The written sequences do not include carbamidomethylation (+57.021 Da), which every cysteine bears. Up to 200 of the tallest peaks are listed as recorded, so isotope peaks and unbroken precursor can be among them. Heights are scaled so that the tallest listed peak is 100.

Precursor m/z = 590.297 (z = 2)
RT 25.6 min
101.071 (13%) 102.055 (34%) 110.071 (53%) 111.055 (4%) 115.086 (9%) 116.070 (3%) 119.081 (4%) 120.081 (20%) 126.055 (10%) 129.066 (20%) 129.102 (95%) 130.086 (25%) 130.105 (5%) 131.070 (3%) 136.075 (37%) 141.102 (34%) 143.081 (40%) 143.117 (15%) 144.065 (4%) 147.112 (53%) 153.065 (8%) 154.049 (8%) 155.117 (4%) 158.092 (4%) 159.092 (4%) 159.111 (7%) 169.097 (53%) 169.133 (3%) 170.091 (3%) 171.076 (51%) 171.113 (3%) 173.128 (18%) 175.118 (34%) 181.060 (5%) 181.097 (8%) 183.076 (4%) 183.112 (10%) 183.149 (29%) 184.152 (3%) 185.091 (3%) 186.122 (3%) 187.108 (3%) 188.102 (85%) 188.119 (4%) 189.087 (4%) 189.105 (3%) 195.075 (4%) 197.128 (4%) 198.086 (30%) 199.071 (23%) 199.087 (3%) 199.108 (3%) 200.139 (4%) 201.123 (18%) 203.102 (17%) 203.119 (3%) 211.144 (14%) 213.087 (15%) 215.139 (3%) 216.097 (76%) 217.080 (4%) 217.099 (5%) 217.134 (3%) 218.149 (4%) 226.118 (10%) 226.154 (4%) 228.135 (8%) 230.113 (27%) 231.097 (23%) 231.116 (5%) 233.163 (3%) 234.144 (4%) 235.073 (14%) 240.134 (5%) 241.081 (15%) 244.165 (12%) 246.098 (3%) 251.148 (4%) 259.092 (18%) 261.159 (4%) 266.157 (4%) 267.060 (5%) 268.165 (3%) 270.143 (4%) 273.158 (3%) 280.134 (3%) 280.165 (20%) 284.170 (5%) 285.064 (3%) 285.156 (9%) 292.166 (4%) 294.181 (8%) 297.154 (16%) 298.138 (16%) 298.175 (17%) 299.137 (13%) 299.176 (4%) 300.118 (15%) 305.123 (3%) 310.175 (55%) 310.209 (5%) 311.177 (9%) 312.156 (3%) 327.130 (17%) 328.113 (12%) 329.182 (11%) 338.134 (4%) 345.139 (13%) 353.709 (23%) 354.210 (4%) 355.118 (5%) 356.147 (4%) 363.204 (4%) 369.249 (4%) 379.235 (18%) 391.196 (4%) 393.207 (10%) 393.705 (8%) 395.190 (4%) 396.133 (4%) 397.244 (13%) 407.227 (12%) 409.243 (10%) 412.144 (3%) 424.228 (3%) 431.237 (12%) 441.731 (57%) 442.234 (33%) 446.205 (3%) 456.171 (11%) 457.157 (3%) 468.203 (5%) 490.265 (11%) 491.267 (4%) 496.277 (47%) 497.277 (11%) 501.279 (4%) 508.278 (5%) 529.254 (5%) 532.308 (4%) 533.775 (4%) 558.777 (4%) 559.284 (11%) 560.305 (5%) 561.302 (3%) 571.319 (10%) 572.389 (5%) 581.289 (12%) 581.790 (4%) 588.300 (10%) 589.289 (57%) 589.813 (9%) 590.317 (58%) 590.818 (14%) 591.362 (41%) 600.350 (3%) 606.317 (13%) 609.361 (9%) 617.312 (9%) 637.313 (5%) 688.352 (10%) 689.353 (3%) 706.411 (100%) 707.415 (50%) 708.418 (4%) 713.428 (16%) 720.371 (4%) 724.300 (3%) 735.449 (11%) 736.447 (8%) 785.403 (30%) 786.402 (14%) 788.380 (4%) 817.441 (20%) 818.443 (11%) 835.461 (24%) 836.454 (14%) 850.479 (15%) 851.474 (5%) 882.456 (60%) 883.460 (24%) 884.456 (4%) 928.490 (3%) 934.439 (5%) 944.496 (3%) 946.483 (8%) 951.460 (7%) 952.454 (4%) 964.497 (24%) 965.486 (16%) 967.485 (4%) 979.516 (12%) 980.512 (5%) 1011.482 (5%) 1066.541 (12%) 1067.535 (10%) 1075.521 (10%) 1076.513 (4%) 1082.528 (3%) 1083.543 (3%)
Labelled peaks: 147.112 y1 +K | 310.175 y2 +Y | 409.243 y3 +V | 496.277 y4 +S | 609.361 y5 +I | 706.411 y6 +P | 353.709 y6(2+) | 835.461 y7 +E | 964.497 y8 +E | 216.097 b2 +NT | 345.139 b3 +E | 129.102 y1-18 | 130.086 y1-17 | 292.166 y2-18 | 817.441 y7-18 | 946.483 y8-18 | 198.086 b2-18 | 199.071 b2-17 | 327.130 b3-18 | 328.113 b3-17 | 456.171 b4-18 | 457.157 b4-17 | 188.102 a2 | 581.289 precursor-18(2+) | 280.165 int. PIS-18 | 298.175 int. PIS | 338.134 int. EEP-18 | 356.147 int. EEP | 397.244 int. PISV | 560.305 int. PISVY | 102.055 imm(E) | 136.075 imm(Y) | 130.105 y1-18 isotope | 189.105 a2 isotope | 199.087 b2-18 isotope | 217.099 b2 isotope | 299.176 int. PIS isotope | 311.177 y2 isotope | 354.210 y6(2+) isotope | 497.277 y4 isotope | 581.790 precursor-18(2+) isotope | 707.415 y6 isotope | 708.418 y6 2nd isotope | 818.443 y7-18 isotope
Assignment: NTEEPISVYK
Probability correct: 0.99
Monoisotopic mass: 1178.5819 Da
Share of listed intensity explained: 38%
Cleavages seen: 8 of 9
Precursor neutral mass: 1178.579 Da
Order not shown by the fragments: N1-T2

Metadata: The analysed material came from Homo sapiens. Sample conditions: run type: fraction series; strain: MHCC97H; material: cells; health: hepatocellular carcinoma; method: Q Exactive, data-dependent LC-MS/MS. Peptide fragmentation: HCD.